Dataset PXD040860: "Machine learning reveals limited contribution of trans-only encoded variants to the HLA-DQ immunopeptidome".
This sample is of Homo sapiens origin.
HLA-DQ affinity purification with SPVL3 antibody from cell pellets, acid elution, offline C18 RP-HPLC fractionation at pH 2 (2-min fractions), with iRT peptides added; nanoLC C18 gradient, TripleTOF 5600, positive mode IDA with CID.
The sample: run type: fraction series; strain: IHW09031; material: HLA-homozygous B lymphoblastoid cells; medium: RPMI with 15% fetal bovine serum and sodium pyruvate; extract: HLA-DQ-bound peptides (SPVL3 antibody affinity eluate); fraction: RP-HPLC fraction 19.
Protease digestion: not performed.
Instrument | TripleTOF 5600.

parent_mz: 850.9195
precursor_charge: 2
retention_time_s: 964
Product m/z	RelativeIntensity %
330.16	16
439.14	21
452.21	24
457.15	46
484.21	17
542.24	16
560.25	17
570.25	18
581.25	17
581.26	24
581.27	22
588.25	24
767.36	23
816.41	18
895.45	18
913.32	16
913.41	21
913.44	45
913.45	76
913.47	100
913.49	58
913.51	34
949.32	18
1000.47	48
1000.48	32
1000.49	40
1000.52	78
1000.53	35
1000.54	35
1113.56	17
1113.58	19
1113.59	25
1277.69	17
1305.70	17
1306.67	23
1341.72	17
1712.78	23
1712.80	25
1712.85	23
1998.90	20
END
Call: EETDLISPPQEEVKS
Estimated confidence: 0.90
Mods: none
Chemical formula: C72H117N17O30
Matched intensity: 29%
Bond coverage: 4 of 14
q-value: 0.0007
Protein match: Trans-Golgi network integral membrane protein 2 (TGOLN2, O43493)
Residues: 300-314
Protein's organism: Homo sapiens
Residues whose order the peaks leave open: E1-L5, P9-S15
Peak labels:
internal-PPQE	452.21
b4-18	457.15
a5	560.25
b5-18	570.25
internal-PPQEE	581.26
b5	588.25
y7	816.41
y8-18	895.45
y8	913.47
y9	1000.49
y10	1113.58